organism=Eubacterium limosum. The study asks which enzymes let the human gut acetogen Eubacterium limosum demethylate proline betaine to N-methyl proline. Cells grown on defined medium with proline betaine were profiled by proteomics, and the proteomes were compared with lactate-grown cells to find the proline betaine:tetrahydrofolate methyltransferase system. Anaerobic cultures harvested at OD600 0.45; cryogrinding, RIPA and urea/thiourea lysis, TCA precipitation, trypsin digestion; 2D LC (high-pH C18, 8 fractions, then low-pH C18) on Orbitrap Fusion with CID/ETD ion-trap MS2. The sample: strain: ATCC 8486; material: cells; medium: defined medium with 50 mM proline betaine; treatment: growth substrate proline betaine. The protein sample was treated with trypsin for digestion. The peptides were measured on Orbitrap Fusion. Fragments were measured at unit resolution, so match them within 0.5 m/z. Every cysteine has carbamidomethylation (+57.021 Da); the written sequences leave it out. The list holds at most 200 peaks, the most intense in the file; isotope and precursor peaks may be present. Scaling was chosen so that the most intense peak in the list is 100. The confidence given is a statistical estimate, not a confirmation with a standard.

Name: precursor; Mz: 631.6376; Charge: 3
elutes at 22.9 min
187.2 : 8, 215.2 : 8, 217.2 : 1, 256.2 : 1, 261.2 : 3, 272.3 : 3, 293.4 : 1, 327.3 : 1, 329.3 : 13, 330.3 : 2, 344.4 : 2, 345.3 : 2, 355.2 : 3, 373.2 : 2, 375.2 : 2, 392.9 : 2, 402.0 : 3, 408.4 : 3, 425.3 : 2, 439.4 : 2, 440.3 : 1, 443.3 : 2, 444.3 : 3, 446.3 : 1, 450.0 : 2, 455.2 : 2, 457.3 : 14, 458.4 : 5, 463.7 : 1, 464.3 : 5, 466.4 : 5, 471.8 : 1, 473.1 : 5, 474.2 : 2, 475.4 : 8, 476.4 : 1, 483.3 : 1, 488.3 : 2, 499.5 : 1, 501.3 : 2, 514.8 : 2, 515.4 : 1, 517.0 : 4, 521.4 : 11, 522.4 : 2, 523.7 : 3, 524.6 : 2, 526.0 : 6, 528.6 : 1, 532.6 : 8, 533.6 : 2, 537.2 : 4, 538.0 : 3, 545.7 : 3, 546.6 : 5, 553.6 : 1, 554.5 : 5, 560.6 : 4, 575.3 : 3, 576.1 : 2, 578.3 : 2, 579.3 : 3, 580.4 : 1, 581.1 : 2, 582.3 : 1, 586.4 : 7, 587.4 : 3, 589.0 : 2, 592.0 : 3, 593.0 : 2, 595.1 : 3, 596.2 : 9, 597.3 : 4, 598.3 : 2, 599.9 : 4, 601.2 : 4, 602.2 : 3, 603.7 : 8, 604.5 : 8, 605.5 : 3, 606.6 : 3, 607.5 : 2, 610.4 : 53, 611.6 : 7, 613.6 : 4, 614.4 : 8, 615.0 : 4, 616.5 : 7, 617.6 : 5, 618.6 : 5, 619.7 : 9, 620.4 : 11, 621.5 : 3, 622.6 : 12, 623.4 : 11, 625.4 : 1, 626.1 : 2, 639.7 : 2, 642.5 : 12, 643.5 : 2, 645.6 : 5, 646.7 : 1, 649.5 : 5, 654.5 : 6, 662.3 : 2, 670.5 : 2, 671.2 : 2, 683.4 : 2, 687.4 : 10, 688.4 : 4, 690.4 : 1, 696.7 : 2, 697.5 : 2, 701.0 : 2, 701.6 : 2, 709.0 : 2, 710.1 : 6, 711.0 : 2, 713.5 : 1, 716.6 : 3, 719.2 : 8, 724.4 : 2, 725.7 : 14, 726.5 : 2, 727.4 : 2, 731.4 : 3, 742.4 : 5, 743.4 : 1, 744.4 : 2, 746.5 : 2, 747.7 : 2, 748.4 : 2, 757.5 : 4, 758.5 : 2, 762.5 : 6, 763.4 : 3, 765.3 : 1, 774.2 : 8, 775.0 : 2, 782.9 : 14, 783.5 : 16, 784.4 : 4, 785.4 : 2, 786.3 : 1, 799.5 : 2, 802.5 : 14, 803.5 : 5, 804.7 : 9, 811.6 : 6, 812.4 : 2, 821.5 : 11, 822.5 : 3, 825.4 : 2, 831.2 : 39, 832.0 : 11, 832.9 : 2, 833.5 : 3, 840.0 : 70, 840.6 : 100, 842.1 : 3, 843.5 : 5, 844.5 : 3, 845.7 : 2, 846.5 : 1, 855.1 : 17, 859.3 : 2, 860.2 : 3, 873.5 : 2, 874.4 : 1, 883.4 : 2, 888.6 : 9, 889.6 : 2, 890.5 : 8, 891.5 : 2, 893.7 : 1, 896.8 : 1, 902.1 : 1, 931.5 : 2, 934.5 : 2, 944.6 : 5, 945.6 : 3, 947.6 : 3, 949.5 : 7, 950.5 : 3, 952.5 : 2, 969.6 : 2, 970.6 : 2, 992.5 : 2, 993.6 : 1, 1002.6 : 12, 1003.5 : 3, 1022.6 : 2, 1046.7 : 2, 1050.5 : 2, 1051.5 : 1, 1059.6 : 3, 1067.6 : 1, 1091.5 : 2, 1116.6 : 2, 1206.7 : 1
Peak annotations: 272.3 y(2) +PR | 457.3 y(4) +QG | 586.4 y(5) +E | 687.4 y(6) +T | 802.5 y(7) +D | 949.5 y(8) +F | 575.3 y(10) 2+ +VT | 725.7 y(13) 2+ +GDK | 840.0 y(15) 2+ +ND | 215.2 b(2) +TL | 444.3 b(4) +ND | 501.3 b(5) +G | 843.5 b(8) +DKV | 944.6 b(9) +T | 603.7 b(11) 2+ +FD | 719.2 b(13) 2+ +TE | 831.2 y(15)-H2O 2+ | 187.2 a(2) | 329.3 y(3) or b(3) | 774.2 b(14)-H2O 2+ or y(14)-H2O 2+ | 782.9 y(14) 2+ or b(14) 2+ | 458.4 y(4) isotope | 587.4 y(5) isotope | 688.4 y(6) isotope | 803.5 y(7) isotope | 844.5 b(8) isotope | 945.6 b(9) isotope | 950.5 y(8) isotope
Leading candidate: TLNDGDKVTFDTEQGPR
P(correct): 0.99
Molecular formula: C79H125N23O31
Theoretical neutral mass: 1891.8912 Da
Explained intensity: 29%
Backbone bonds with an ion: 11 of 16
Protein: Cold-shock protein (B2M23_06330, A0AAC9QSY1)
Protein positions: 40-56
Residues the ladder does not order: T1-L2, N3-D4, D6-K7, Q14-G15, P16-R17